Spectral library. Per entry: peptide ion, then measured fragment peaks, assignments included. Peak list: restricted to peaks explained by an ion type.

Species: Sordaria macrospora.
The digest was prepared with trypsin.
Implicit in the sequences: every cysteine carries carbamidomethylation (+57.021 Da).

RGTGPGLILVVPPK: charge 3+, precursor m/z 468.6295
129.102	83	y1-H2O
130.087	35	y1-NH3
147.113	51	y1
169.133	33	internal VP-CO
171.149	13	internal VV-CO
185.165	144	internal LV-CO
195.113	13	internal PP
197.129	52	internal VP
199.144	11	internal VV
199.180	70	internal LI-CO
213.160	82	internal LV
226.154	24	y2-H2O
227.176	40	internal LI
244.165	194	y2
323.208	47	y3-H2O
326.243	11	internal ILV
341.218	999	y3
372.198	60	b4
440.286	181	y4
498.276	32	a6
526.273	382	b6
539.355	115	y5
611.362	276	a7
639.357	615	b7
652.440	188	y6
724.444	140	a8
752.441	309	b8
765.520	40	y7
865.531	59	b9
964.588	20	b10
Assignment confidence: 0.99